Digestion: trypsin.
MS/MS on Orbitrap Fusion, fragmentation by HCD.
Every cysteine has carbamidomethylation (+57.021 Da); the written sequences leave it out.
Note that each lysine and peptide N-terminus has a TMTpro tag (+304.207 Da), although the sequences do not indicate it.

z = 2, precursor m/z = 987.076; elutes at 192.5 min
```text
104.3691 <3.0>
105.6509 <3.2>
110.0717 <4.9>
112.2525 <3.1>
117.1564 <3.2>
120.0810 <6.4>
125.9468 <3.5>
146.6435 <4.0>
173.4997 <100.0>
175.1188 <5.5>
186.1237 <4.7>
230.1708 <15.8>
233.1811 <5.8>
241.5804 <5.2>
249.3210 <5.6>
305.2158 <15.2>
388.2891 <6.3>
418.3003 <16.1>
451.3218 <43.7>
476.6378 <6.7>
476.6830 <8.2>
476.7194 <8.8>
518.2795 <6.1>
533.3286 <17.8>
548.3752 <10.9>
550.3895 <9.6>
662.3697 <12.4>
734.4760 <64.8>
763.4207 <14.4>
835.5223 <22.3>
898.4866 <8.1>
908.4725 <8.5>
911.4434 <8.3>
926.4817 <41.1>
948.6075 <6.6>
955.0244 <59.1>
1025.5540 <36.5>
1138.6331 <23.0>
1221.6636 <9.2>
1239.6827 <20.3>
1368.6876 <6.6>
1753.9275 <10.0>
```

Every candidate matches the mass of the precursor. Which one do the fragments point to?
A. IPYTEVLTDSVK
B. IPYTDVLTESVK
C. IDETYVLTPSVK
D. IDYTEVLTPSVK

Pick C, IDETYVLTPSVK. The b and y ions that match come to 4 for A, 3 for B, 13 for C and 11 for D.

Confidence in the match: 99%
Peaks accounted for: {"y1": 451.3218, "y2": 550.3895, "y4": 734.4760, "y5": 835.5223, "y6": 948.6075, "b1": 418.3003, "b2": 533.3286, "b3": 662.3697, "b4": 763.4207, "b5": 926.4817, "b6": 1025.5540, "b7": 1138.6331, "b8": 1239.6827, "b5-H2O": 908.4725, "b8-H2O": 1221.6636, "a5": 898.4866, "tag ion": 305.2158}